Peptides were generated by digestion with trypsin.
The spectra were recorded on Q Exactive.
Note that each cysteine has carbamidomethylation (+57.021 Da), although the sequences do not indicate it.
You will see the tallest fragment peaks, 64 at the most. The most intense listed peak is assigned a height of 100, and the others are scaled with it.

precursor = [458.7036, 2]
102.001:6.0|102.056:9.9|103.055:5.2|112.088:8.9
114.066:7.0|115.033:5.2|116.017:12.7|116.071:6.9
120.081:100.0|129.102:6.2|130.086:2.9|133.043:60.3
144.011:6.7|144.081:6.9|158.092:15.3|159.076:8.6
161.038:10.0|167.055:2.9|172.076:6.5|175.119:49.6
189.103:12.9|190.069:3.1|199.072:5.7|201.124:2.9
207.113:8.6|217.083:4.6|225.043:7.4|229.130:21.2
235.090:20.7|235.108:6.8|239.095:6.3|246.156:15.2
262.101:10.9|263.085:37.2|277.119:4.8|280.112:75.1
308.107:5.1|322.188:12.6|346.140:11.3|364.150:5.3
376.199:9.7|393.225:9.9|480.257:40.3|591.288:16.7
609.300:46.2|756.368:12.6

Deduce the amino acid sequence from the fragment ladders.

A neutral mass of 915.393 Da follows from the precursor at m/z 458.7036 with charge 2+.

y ladder, starting at 19.018 for water plus a proton, read from the C-terminus:
y1 175.119: +156.101 = R
y2 246.156: +71.037 = A
y3 393.225: +147.069 = F
y4 480.257: +87.032 = S
y5 609.300: +129.043 = E
y6 756.368: +147.068 = F
From the last y ion to the whole peptide (MH+): 160.03 = C(+57.02)

The peptide matched here is CFESFAR; its mass is calculated as 915.391 Da.

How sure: secure, 99%
Peak identities:
- imm F, 120.081
- a2, 280.112
- a1, 133.043
- y1, 175.119
- y5, 609.300
- y4, 480.257
- y2-NH3, 229.130
- y5-H2O, 591.288
- y1-NH3, 158.092
- y2, 246.156
- y6, 756.368
- internal-FES-H2O, 346.140
- y3, 393.225
- imm E, 102.056
- y3-NH3, 376.199
- imm R-NH3, 112.088
- internal-SF-CO, 207.113
- internal-SF, 235.108
- internal-ES-H2O, 199.072
- internal-FES, 364.150
- b2, 308.107
- internal-FE, 277.119
- internal-ES, 217.083